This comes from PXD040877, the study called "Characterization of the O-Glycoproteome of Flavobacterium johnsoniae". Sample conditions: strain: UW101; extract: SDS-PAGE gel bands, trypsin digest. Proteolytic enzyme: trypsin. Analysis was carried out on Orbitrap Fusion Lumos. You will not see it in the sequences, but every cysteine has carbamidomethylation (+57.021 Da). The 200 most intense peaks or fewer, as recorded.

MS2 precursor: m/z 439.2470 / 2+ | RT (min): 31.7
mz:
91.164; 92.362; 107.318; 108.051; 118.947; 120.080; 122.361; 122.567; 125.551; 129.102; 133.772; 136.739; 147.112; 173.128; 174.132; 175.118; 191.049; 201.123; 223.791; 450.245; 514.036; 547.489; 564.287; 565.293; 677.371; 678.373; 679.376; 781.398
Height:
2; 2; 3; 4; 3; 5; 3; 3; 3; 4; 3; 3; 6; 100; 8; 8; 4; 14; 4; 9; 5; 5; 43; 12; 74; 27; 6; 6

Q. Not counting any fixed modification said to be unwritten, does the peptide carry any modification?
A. No, nothing to report.

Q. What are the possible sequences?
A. SIINQFR, 0.90

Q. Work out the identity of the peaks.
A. 120.080 -> F immonium, 173.128 -> a(2), 174.132 -> a(2) iso1, 175.118 -> y(1), 201.123 -> b(2), 450.245 -> y(3), 564.287 -> y(4), 565.293 -> y(4) iso1, 677.371 -> y(5), 678.373 -> y(5) iso1, 679.376 -> y(5) iso2

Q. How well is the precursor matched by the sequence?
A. The deviation from the calculated m/z of 439.2482 is -2.6 ppm.